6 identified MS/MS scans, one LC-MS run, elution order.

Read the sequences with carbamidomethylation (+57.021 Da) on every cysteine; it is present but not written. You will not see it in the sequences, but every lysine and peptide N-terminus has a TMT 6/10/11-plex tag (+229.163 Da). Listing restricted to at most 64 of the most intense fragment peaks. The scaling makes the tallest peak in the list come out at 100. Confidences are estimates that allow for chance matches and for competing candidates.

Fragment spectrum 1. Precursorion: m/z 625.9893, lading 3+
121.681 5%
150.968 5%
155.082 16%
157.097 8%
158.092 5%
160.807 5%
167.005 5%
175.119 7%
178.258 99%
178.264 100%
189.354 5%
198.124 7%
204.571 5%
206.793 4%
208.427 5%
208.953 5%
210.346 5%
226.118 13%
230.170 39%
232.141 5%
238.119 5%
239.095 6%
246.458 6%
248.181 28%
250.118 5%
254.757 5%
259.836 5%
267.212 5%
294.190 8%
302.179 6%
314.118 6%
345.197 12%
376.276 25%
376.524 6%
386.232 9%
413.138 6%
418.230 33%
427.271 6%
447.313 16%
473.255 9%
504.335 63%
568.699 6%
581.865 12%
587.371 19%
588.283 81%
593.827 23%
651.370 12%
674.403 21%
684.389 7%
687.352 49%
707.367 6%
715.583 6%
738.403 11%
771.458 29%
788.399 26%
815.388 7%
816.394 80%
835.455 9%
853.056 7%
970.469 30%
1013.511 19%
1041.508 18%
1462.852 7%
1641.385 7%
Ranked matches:
1. DQDVEPGAPSM(+15.99)GAK	99%
Modified residues: oxidation on M11
Molecular formula: C73[13C]8H132N18[15N]2O28S
Theoretical neutral mass: 1874.9450 Da
Peak labels:
121.681 5% = ?
150.968 5% = ?
155.082 16% = internal-PG
157.097 8% = ?
158.092 5% = ?
160.807 5% = ?
167.005 5% = ?
175.119 7% = ?
178.258 99% = ?
178.264 100% = ?
189.354 5% = ?
198.124 7% = ?
204.571 5% = ?
206.793 4% = ?
208.427 5% = ?
208.953 5% = ?
210.346 5% = ?
226.118 13% = internal-PGA
230.170 39% = cleaved tag
232.141 5% = ?
238.119 5% = ?
239.095 6% = ?
246.458 6% = ?
248.181 28% = ?
250.118 5% = ?
254.757 5% = ?
259.836 5% = ?
267.212 5% = ?
294.190 8% = ?
302.179 6% = ?
314.118 6% = ?
345.197 12% = b1
376.276 25% = y1
376.524 6% = ?
386.232 9% = y6-CH4SO^2
413.138 6% = ?
418.230 33% = y6^2
427.271 6% = ?
447.313 16% = y2
473.255 9% = b2
504.335 63% = y3
568.699 6% = ?
581.865 12% = ?
587.371 19% = y4-CH4SO
588.283 81% = b3
593.827 23% = ?
651.370 12% = y4
674.403 21% = y5-CH4SO
684.389 7% = ?
687.352 49% = b4
707.367 6% = ?
715.583 6% = ?
738.403 11% = y5
771.458 29% = y6-CH4SO
788.399 26% = a5
815.388 7% = ?
816.394 80% = b5
835.455 9% = y6
853.056 7% = ?
970.469 30% = b7
1013.511 19% = a8
1041.508 18% = b8
1462.852 7% = ?
1641.385 7% = ?

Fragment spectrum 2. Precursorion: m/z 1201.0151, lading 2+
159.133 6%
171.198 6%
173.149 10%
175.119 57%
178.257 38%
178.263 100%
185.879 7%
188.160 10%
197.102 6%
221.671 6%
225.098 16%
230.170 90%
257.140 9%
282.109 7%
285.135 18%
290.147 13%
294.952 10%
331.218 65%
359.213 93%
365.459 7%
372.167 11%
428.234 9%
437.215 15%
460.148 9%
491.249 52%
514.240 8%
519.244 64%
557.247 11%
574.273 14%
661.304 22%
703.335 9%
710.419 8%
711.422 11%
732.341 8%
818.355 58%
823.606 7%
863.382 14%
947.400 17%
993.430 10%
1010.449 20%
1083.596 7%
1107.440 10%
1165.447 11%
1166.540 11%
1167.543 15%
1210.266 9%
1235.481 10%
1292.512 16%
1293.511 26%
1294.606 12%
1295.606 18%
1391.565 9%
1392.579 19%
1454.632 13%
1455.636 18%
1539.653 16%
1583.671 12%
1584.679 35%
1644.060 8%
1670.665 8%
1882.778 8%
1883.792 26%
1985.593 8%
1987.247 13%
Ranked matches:
1. ECPSDECGAGVFMASHFDR	99%
Modified residues: only the fixed ones
Molecular formula: C97[13C]4H150N27[15N]O34S3
Theoretical neutral mass: 2400.0136 Da
Peak labels:
159.133 6% = ?
171.198 6% = ?
173.149 10% = ?
175.119 57% = y1
178.257 38% = ?
178.263 100% = ?
185.879 7% = ?
188.160 10% = ?
197.102 6% = internal-SH-CO
221.671 6% = ?
225.098 16% = internal-SH
230.170 90% = cleaved tag
257.140 9% = internal-HF-CO
282.109 7% = ?
285.135 18% = internal-HF
290.147 13% = y2
294.952 10% = ?
331.218 65% = a1
359.213 93% = b1
365.459 7% = ?
372.167 11% = internal-SHF
428.234 9% = ?
437.215 15% = y3
460.148 9% = internal-CPSD
491.249 52% = a2
514.240 8% = ?
519.244 64% = b2
557.247 11% = y4-NH3
574.273 14% = y4
661.304 22% = y5
703.335 9% = b4
710.419 8% = ?
711.422 11% = ?
732.341 8% = y6
818.355 58% = b5
823.606 7% = ?
863.382 14% = y7
947.400 17% = b6
993.430 10% = y8-NH3
1010.449 20% = y8
1083.596 7% = ?
1107.440 10% = b7
1165.447 11% = ?
1166.540 11% = y10
1167.543 15% = y10 isotope
1210.266 9% = ?
1235.481 10% = b9
1292.512 16% = b10
1293.511 26% = ?
1294.606 12% = y12
1295.606 18% = y12 isotope
1391.565 9% = b11
1392.579 19% = ?
1454.632 13% = y13
1455.636 18% = y13 isotope
1539.653 16% = ?
1583.671 12% = y14
1584.679 35% = ?
1644.060 8% = ?
1670.665 8% = ?
1882.778 8% = y17
1883.792 26% = ?
1985.593 8% = ?
1987.247 13% = ?

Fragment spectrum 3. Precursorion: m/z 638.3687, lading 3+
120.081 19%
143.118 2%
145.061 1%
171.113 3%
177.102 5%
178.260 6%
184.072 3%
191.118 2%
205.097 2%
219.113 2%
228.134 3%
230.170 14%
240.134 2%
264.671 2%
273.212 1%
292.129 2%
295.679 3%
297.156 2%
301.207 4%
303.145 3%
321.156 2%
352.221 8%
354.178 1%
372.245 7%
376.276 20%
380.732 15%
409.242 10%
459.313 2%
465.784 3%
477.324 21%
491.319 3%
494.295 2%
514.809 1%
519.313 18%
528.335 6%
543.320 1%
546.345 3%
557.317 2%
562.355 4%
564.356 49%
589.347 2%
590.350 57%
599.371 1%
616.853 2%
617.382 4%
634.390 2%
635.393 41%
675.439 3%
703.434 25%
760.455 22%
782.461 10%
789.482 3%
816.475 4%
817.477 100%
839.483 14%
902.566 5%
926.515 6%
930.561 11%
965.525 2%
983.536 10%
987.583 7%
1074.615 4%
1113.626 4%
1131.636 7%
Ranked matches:
1. AAFALGGLGSGFASTK	99%
Modified residues: only the fixed ones
Molecular formula: C82[13C]8H143N19[15N]2O24
Theoretical neutral mass: 1912.0824 Da
Peak labels:
120.081 19% = imm F
143.118 2% = internal-LG-CO
145.061 1% = internal-GS
171.113 3% = internal-LG
177.102 5% = internal-GF-CO
178.260 6% = ?
184.072 3% = ?
191.118 2% = internal-AF-CO
205.097 2% = internal-GF
219.113 2% = internal-AF
228.134 3% = internal-LGG
230.170 14% = cleaved tag
240.134 2% = ?
264.671 2% = ?
273.212 1% = a1
292.129 2% = internal-SGF
295.679 3% = ?
297.156 2% = ?
301.207 4% = b1
303.145 3% = ?
321.156 2% = ?
352.221 8% = ?
354.178 1% = ?
372.245 7% = b2
376.276 20% = y1
380.732 15% = ?
409.242 10% = ?
459.313 2% = y2-H2O
465.784 3% = ?
477.324 21% = y2
491.319 3% = a3
494.295 2% = ?
514.809 1% = ?
519.313 18% = b3
528.335 6% = ?
543.320 1% = ?
546.345 3% = y3-H2O
557.317 2% = ?
562.355 4% = a4
564.356 49% = y3
589.347 2% = ?
590.350 57% = b4
599.371 1% = ?
616.853 2% = ?
617.382 4% = y4-H2O
634.390 2% = ?
635.393 41% = y4
675.439 3% = a5
703.434 25% = b5
760.455 22% = b6
782.461 10% = y5
789.482 3% = a7
816.475 4% = ?
817.477 100% = b7
839.483 14% = y6
902.566 5% = a8
926.515 6% = y7
930.561 11% = b8
965.525 2% = y8-H2O
983.536 10% = y8
987.583 7% = b9
1074.615 4% = b10
1113.626 4% = b11-H2O
1131.636 7% = b11

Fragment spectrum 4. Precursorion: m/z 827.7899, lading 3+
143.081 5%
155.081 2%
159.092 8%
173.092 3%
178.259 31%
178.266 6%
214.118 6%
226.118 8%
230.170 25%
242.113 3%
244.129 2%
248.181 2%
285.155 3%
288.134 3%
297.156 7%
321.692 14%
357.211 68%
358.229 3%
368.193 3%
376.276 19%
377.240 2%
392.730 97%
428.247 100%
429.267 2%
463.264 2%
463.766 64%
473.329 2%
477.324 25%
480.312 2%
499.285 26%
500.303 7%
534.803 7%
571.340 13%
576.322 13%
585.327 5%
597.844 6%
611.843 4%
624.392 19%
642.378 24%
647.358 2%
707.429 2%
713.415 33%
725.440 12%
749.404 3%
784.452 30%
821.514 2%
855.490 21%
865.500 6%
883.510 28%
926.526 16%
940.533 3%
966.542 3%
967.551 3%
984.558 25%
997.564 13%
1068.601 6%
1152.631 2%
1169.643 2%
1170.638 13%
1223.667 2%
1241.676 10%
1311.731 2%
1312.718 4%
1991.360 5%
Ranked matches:
1. QAAAAAAAAAATAAWTGTTFTK	99%
Modified residues: only the fixed ones
Molecular formula: C105[13C]8H179N27[15N]2O33
Theoretical neutral mass: 2480.3429 Da
Protein match: Zinc finger RNA-binding protein (Zfr, A0A9J7JD48)
Peak labels:
143.081 5% = ?
155.081 2% = ?
159.092 8% = imm W
173.092 3% = ?
178.259 31% = ?
178.266 6% = ?
214.118 6% = internal-AAA
226.118 8% = internal-AAT-H2O
230.170 25% = cleaved tag
242.113 3% = ?
244.129 2% = internal-AAT
248.181 2% = ?
285.155 3% = internal-AAAA
288.134 3% = ?
297.156 7% = ?
321.692 14% = ?
357.211 68% = ?
358.229 3% = b1
368.193 3% = ?
376.276 19% = y1
377.240 2% = ?
392.730 97% = ?
428.247 100% = ?
429.267 2% = b2
463.264 2% = ?
463.766 64% = ?
473.329 2% = ?
477.324 25% = y2
480.312 2% = ?
499.285 26% = ?
500.303 7% = b3
534.803 7% = ?
571.340 13% = b4
576.322 13% = ?
585.327 5% = ?
597.844 6% = ?
611.843 4% = ?
624.392 19% = y3
642.378 24% = b5
647.358 2% = ?
707.429 2% = y4-H2O
713.415 33% = b6
725.440 12% = y4
749.404 3% = ?
784.452 30% = b7
821.514 2% = ?
855.490 21% = b8
865.500 6% = y6-H2O
883.510 28% = y6
926.526 16% = b9
940.533 3% = ?
966.542 3% = y7-H2O
967.551 3% = y7-H2O isotope
984.558 25% = y7
997.564 13% = b10
1068.601 6% = b11
1152.631 2% = b12-NH3
1169.643 2% = b12
1170.638 13% = y8
1223.667 2% = b13-NH3
1241.676 10% = y9
1311.731 2% = b14
1312.718 4% = y10
1991.360 5% = ?

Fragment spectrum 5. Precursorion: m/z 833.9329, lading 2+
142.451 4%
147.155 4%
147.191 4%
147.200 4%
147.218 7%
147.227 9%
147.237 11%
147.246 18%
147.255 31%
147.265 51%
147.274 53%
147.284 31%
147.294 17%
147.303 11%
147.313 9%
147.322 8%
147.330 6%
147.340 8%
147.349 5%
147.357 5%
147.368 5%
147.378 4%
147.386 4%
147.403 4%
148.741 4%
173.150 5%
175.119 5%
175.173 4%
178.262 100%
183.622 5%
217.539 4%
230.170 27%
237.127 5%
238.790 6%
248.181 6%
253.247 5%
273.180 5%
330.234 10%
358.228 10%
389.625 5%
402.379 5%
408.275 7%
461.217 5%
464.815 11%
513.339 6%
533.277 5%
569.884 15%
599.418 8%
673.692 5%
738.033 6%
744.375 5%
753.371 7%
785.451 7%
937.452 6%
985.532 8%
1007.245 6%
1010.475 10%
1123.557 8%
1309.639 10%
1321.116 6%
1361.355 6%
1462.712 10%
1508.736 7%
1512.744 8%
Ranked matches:
1. QWLQEAMSAAFR	90%
Modified residues: only the fixed ones
Molecular formula: C72[13C]4H116N19[15N]O20S
Theoretical neutral mass: 1665.8500 Da
Protein match: Hsp70-binding protein 1 (LOC113837251, A0A3L7H5B7)
Peak labels:
142.451 4% = ?
147.155 4% = ?
147.191 4% = ?
147.200 4% = ?
147.218 7% = ?
147.227 9% = ?
147.237 11% = ?
147.246 18% = ?
147.255 31% = ?
147.265 51% = ?
147.274 53% = ?
147.284 31% = ?
147.294 17% = ?
147.303 11% = ?
147.313 9% = ?
147.322 8% = ?
147.330 6% = ?
147.340 8% = ?
147.349 5% = ?
147.357 5% = ?
147.368 5% = ?
147.378 4% = ?
147.386 4% = ?
147.403 4% = ?
148.741 4% = ?
173.150 5% = ?
175.119 5% = y1
175.173 4% = ?
178.262 100% = ?
183.622 5% = ?
217.539 4% = ?
230.170 27% = cleaved tag
237.127 5% = ?
238.790 6% = ?
248.181 6% = ?
253.247 5% = ?
273.180 5% = ?
330.234 10% = a1
358.228 10% = b1
389.625 5% = ?
402.379 5% = ?
408.275 7% = ?
461.217 5% = ?
464.815 11% = ?
513.339 6% = ?
533.277 5% = ?
569.884 15% = ?
599.418 8% = ?
673.692 5% = ?
738.033 6% = ?
744.375 5% = ?
753.371 7% = y7
785.451 7% = b4
937.452 6% = ?
985.532 8% = b6
1007.245 6% = ?
1010.475 10% = y9
1123.557 8% = y10
1309.639 10% = y11
1321.116 6% = ?
1361.355 6% = ?
1462.712 10% = ?
1508.736 7% = ?
1512.744 8% = ?

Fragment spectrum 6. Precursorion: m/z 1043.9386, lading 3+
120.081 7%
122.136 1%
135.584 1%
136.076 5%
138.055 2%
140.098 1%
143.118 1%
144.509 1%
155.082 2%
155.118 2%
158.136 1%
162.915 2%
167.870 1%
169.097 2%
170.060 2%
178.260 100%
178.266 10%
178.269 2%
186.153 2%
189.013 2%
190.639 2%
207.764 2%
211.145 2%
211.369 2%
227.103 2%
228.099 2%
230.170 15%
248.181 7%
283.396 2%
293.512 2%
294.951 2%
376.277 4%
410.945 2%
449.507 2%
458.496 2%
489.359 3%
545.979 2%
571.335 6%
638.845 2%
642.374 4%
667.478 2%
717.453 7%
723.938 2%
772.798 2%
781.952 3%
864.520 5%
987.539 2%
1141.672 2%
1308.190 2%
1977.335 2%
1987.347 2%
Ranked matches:
1. VGKGEPDAAPLSAPAFSLVFPMLK	90%
Modified residues: only the fixed ones
Molecular formula: C138[13C]12H240N29[15N]3O37S
Theoretical neutral mass: 3128.7917 Da
Peak labels:
120.081 7% = imm F
122.136 1% = ?
135.584 1% = ?
136.076 5% = ?
138.055 2% = ?
140.098 1% = ?
143.118 1% = ?
144.509 1% = ?
155.082 2% = ?
155.118 2% = ?
158.136 1% = ?
162.915 2% = ?
167.870 1% = ?
169.097 2% = ?
170.060 2% = ?
178.260 100% = ?
178.266 10% = ?
178.269 2% = ?
186.153 2% = ?
189.013 2% = ?
190.639 2% = ?
207.764 2% = ?
211.145 2% = ?
211.369 2% = ?
227.103 2% = ?
228.099 2% = ?
230.170 15% = cleaved tag
248.181 7% = ?
283.396 2% = ?
293.512 2% = ?
294.951 2% = ?
376.277 4% = y1
410.945 2% = ?
449.507 2% = ?
458.496 2% = ?
489.359 3% = y2
545.979 2% = ?
571.335 6% = b7^2
638.845 2% = ?
642.374 4% = b9^2
667.478 2% = ?
717.453 7% = y4
723.938 2% = ?
772.798 2% = ?
781.952 3% = b12-H2O^2
864.520 5% = y5
987.539 2% = ?
1141.672 2% = b7
1308.190 2% = ?
1977.335 2% = ?
1987.347 2% = ?

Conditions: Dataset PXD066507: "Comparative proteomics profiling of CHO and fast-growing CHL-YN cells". The sample was obtained from Cricetulus griseus. The digest was prepared with trypsin. Acquisition details: instrument Orbitrap Fusion Lumos, fragmentation HCD.